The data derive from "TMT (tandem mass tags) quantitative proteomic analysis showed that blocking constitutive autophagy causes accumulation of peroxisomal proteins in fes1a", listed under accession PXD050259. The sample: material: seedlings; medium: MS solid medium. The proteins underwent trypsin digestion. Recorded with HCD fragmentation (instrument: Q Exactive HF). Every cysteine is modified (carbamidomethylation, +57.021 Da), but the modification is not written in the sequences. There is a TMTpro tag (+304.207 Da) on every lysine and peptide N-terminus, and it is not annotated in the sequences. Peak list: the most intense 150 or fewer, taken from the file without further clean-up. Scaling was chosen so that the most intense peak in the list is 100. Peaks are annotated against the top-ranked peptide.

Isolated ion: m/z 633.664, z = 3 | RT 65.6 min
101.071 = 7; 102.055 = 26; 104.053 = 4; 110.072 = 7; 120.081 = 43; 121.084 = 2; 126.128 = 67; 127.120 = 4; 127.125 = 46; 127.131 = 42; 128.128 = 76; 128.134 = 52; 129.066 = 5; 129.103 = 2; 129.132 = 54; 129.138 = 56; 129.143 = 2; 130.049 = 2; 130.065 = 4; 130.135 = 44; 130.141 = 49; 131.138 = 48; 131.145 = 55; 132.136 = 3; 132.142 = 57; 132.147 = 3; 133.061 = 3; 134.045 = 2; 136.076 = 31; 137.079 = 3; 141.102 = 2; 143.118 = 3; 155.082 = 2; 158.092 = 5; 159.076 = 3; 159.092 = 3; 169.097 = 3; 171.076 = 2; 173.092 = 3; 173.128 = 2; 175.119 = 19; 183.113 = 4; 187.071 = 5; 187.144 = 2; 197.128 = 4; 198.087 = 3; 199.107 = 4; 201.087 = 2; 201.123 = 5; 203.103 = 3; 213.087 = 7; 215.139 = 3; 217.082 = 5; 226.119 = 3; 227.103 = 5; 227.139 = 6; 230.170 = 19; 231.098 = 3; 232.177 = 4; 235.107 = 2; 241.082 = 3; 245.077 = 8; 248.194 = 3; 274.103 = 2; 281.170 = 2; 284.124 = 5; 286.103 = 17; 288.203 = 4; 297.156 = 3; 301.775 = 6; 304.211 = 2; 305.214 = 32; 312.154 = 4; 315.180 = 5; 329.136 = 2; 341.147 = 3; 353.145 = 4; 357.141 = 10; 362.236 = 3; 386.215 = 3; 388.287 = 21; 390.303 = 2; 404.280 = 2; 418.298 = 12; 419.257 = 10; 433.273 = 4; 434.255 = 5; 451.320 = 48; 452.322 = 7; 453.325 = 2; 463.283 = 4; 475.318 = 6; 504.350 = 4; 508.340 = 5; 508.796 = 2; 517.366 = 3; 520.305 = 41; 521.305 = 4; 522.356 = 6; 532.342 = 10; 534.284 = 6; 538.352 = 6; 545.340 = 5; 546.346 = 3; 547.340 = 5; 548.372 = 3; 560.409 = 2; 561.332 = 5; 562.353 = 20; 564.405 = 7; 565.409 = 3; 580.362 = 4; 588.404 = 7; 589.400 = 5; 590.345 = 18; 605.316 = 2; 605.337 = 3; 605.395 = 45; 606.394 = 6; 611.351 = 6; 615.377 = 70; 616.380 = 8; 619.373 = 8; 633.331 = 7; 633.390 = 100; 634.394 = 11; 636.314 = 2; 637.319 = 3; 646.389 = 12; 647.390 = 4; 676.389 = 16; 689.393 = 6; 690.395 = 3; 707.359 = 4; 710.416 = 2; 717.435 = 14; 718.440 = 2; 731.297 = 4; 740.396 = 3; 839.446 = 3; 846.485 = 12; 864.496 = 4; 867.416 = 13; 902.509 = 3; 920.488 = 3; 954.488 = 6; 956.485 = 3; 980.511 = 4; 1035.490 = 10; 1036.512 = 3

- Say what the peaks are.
  102.06 -> immonium E | 120.08 -> immonium F | 121.08 -> immonium F isotope | 126.13 -> tag reporter | 127.12 -> tag reporter | 127.13 -> tag reporter | 127.13 -> tag reporter | 128.13 -> tag reporter | 128.13 -> tag reporter | 129.13 -> tag reporter | 129.14 -> tag reporter | 129.14 -> tag reporter | 130.14 -> tag reporter | 130.14 -> tag reporter | 131.14 -> tag reporter | 131.15 -> tag reporter | 132.14 -> tag reporter | 132.14 -> tag reporter | 132.15 -> tag reporter | 158.09 -> y1-NH3 | 175.12 -> y1 | 274.10 -> int SGE | 288.20 -> y2 | 305.21 -> intact tag | 315.18 -> y6-NH3(2+) | 419.26 -> b1 | 504.35 -> a2 | 532.34 -> b2 | 545.34 -> y5 | 546.35 -> y5 isotope | 619.37 -> b3 | 646.39 -> y6 | 647.39 -> y6 isotope | 676.39 -> b4 | 846.49 -> y8-H2O | 864.50 -> y8 | 1035.49 -> b7

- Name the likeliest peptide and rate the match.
  NLSGEDDFATGTVLR - 0.99

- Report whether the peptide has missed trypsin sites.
  It has none.

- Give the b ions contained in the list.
  b1, b2, b3, b4 and b7.

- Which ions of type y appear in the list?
  y1, y2, y5, y6 and y8.

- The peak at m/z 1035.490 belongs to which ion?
  Ion: b7. m/z: 1035.490. Corresponds to the first 7 residues (NLSGEDD), charge 1+.